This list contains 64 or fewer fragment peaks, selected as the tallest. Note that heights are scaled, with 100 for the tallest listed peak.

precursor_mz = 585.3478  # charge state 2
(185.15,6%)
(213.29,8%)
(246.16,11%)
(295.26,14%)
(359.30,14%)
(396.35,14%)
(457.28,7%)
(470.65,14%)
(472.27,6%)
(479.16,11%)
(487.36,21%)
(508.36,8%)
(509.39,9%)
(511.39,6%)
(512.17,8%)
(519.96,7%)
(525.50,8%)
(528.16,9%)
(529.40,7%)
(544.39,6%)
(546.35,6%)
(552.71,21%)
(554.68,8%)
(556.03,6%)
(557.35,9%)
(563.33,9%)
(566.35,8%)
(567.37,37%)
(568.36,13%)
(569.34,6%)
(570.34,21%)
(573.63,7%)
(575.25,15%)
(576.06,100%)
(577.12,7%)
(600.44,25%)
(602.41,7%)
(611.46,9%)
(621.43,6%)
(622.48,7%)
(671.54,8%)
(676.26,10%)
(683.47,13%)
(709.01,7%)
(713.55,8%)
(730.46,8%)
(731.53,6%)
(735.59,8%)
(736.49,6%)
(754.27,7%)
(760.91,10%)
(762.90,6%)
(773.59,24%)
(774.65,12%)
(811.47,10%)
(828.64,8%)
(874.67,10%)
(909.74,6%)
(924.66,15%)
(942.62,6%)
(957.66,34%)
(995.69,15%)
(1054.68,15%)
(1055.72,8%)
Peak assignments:
y2: 246.16
y3: 359.30
y4: 487.36
y5: 600.44
y6: 713.55
y7: 828.64
y8: 957.66
b2: 213.29
b4: 457.28
b5: 570.34
b6: 683.47
b7: 811.47
b8: 924.66
b9: 995.69
a2: 185.15
precursor-H2O^2+: 576.06
Best candidate: LVEDLLQLAR
Confidence: 0.99
Other contenders: none
Formula: C52H92N14O16; Calculated monoisotopic mass: 1168.6816 Da; Bond coverage: 8 of 9; Measured neutral mass: 1168.681 Da

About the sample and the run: Sample conditions: organism: Homo sapiens; material: ancient dental calculus; protein fraction: insoluble (GuHCl). Digestion was done with trypsin. The fragment scans are low resolution (about ±0.5 m/z).